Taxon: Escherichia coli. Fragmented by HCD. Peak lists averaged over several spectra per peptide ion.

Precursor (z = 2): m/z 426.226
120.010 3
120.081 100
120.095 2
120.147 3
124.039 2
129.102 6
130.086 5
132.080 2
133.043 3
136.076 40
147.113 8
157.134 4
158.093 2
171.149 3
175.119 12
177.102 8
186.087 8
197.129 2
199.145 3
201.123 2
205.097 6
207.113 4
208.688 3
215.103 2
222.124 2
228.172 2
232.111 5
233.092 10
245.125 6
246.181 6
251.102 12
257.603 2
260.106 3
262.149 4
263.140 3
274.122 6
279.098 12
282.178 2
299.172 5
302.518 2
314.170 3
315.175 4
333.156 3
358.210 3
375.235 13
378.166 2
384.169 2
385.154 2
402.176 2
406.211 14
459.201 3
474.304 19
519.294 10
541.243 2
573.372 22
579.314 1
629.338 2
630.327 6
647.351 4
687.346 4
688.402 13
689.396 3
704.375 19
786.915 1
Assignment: FGQLC(cam)VK
Probability correct: 99%
Modified residues: carbamidomethylation on C5 | Formula: C38H62N10O10S | Explained intensity: 49% | Bonds covered: 6 of 6 | Source protein: Glycerol kinase (glpK, P0A6F3) | Location: 252-258
Interpreted peaks: {"F immonium": 120.08, "y1-H2O": 129.10, "y1-NH3": 130.09, "C(cam) immonium": 133.04, "y1": 147.11, "int. GQ-CO": 158.09, "a2": 177.10, "int. GQ": 186.09, "b2": 205.10, "y2-H2O": 228.17, "int. C(cam)V-CO": 232.11, "y2": 246.18, "int. C(cam)V": 260.11, "int. LC(cam)": 274.12, "int. GQL": 299.17, "b3": 333.16, "int. QLC(cam)": 402.18, "y3": 406.21, "int. GQLC(cam)": 459.20, "y4": 519.29, "y5-NH3": 630.33, "y5": 647.35, "y6": 704.38}